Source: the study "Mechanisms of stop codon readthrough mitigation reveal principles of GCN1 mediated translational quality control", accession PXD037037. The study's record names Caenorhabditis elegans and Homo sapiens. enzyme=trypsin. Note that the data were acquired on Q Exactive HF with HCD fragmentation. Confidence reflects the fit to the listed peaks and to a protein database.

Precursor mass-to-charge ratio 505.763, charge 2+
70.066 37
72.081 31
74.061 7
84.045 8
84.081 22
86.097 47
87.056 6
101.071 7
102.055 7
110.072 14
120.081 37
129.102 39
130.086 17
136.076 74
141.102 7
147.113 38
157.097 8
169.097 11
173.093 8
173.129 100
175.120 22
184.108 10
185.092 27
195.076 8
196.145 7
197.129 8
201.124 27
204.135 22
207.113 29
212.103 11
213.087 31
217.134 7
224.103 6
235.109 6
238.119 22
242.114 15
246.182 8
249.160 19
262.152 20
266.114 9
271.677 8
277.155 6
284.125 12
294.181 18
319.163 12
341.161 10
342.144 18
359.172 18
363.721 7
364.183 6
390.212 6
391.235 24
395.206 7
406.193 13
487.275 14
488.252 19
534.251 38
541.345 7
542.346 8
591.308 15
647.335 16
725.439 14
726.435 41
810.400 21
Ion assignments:
y1 +K	147.113
y2 +G	204.135
y3 +D	319.163
y4 +S	406.193
y6 +GA	534.251
y7 +L	647.335
y8 +Y	810.400
b2 +SI	201.124
b3 +Y	364.183
y1-H2O	129.102
y1-NH3	130.086
a2	173.129
immonium K-NH3	84.081
immonium L/I	86.097
immonium Y	136.076
Plausible peptides:
* SIYLGASDGK (confident)
Formula: C44H71N11O16
Monoisotopic mass: 1009.5080 Da
Bond coverage: 7 of 9
Source protein: Ribosomal L1 domain-containing protein (CELE_F53F4.11, Q20720)
Residues: 401-410
Neutral mass: 1009.511 Da
Stretches of unproven order: S1-I2, G5-A6